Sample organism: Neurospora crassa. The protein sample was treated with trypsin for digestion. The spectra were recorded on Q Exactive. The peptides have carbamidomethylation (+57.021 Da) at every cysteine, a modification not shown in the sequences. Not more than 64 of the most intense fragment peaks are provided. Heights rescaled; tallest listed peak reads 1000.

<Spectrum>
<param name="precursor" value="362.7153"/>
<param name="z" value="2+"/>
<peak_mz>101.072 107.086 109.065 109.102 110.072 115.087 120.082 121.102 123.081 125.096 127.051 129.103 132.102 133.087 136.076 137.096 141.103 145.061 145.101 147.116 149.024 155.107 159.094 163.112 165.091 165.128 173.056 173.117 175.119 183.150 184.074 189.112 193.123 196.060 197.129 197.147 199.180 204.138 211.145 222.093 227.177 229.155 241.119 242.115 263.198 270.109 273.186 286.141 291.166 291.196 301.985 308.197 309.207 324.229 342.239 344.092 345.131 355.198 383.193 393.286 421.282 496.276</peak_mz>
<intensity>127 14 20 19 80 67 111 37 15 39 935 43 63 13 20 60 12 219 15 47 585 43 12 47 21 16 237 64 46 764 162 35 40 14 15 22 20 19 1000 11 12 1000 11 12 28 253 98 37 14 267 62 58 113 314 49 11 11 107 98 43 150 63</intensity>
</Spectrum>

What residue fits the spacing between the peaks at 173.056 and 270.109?
Gap of 97.053 observed, consistent with residue mass 97.053 for proline (P).

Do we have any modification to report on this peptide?
No.

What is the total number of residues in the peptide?
A total of 7 residues.

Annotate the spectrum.
132.102 [y1], 145.061 [a2], 173.056 [b2], 211.145 [y2-18], 229.155 [y2], 242.115 [a3], 270.109 [b3], 324.229 [y3-18], 342.239 [y3], 355.198 [a4], 383.193 [b4], 421.282 [int PIIP], 496.276 [b5]

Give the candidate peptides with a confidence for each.
GDPIIPL (prob. 90%)

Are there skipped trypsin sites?
Missed sites: 0.

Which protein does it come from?
Obg-like ATPase 1 (NCU02044, Q7SF34), residues 258 to 264; it is shared, with other genes numbering 1.

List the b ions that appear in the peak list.
b2, b3, b4 and b5.